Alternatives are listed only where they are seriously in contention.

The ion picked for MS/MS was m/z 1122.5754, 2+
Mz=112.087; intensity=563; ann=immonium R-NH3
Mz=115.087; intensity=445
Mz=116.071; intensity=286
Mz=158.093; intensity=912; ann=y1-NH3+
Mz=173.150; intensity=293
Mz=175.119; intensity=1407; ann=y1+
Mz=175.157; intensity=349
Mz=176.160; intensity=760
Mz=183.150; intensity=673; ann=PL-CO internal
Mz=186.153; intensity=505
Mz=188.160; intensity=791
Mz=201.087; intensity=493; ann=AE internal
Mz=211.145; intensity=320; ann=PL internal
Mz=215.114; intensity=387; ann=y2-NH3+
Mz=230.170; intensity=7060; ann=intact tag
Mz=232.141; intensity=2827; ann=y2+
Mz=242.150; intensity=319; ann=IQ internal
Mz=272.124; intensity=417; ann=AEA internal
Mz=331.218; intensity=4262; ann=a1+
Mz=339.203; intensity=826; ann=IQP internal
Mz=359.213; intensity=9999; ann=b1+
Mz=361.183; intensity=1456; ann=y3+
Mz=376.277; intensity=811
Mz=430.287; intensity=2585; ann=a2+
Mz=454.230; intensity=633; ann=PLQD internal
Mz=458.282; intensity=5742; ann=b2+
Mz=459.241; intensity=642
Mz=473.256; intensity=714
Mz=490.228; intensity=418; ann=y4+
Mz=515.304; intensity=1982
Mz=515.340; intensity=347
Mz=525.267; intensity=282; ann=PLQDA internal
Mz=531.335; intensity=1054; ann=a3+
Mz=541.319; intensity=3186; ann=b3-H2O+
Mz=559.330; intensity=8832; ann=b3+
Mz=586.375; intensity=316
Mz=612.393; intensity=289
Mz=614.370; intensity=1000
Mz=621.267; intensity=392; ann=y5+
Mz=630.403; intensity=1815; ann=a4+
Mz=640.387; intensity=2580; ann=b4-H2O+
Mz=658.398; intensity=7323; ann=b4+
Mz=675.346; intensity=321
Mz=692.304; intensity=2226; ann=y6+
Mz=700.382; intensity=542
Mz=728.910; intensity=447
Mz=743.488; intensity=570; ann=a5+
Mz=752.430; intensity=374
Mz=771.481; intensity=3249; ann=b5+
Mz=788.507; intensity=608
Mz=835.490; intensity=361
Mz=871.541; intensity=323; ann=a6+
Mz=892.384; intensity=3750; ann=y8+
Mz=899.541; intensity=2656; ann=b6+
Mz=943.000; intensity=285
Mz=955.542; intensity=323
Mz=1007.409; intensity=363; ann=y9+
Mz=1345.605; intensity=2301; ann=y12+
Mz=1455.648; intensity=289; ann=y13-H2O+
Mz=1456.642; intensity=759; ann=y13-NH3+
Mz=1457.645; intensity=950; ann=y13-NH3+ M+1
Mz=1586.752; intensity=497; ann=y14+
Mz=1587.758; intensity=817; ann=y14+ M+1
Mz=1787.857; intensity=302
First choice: (+229.16)-EVTVIQPLQDAEAMEEGR, probability 0.99
PTMs: a TMT 6/10/11-plex tag on the N-terminus
Molecular formula: C92[13C]4H159N24[15N]O34S
Precursor error: +2.5 ppm
Intensity explained: 87%
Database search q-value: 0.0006
Measured neutral mass: 2243.136 Da
Residues the ladder does not order: P7-Q9, A11-E12

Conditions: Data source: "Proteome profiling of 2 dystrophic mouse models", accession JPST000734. The sample analysed here came from Mus musculus. Recorded for this sample: strain: C57BL/6 background; material: tibialis anterior muscle; health: mixed: healthy and Duchenne muscular dystrophy models; time: 80 weeks of age; multiplexed genotypes: wild type, mdx, mdx52 (3 mice each); fraction: IEF fraction 09. Enzyme: trypsin. The instrument in this experiment was Q Exactive; ions were fragmented by HCD.